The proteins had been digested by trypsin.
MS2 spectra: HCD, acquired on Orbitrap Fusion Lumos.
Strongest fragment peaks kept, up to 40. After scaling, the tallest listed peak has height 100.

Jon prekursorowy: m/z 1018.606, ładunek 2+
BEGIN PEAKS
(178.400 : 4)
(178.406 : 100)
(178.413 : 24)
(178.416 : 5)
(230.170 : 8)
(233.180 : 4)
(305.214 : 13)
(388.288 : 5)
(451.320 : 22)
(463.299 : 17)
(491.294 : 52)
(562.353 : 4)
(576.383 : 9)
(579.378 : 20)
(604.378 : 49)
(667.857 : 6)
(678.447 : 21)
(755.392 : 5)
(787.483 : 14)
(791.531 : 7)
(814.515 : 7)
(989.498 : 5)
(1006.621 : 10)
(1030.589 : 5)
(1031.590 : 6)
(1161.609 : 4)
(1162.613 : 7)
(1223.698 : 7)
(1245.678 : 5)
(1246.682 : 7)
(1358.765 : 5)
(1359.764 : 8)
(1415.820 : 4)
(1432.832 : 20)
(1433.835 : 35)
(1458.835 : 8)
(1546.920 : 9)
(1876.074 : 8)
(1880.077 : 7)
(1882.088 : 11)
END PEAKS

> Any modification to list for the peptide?
Yes, it has a TMTpro tag on the N-terminus and a TMTpro tag on K12.

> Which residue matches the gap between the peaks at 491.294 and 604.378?
Observed difference: 113.084. Matching residue: leucine or isoleucine (L/I). Residue mass: 113.084.

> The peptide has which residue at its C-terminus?
Lysine [K].

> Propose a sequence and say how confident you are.
(tmtpro)-WLPLTDSQIVQK(tmtpro)
Reliability: 0.99
Other candidates: none

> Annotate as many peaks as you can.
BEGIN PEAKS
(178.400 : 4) none
(178.406 : 100) none
(178.413 : 24) none
(178.416 : 5) none
(230.170 : 8) none
(233.180 : 4) none
(305.214 : 13) intact tag
(388.288 : 5) none
(451.320 : 22) y1
(463.299 : 17) a1
(491.294 : 52) b1
(562.353 : 4) y2-17
(576.383 : 9) a2
(579.378 : 20) y2
(604.378 : 49) b2
(667.857 : 6) none
(678.447 : 21) y3
(755.392 : 5) none
(787.483 : 14) none
(791.531 : 7) y4
(814.515 : 7) b4
(989.498 : 5) none
(1006.621 : 10) y6
(1030.589 : 5) b6
(1031.590 : 6) b6 iso1
(1161.609 : 4) none
(1162.613 : 7) none
(1223.698 : 7) none
(1245.678 : 5) b8
(1246.682 : 7) b8 iso1
(1358.765 : 5) b9
(1359.764 : 8) b9 iso1
(1415.820 : 4) none
(1432.832 : 20) y10
(1433.835 : 35) none
(1458.835 : 8) none
(1546.920 : 9) none
(1876.074 : 8) none
(1880.077 : 7) none
(1882.088 : 11) none
END PEAKS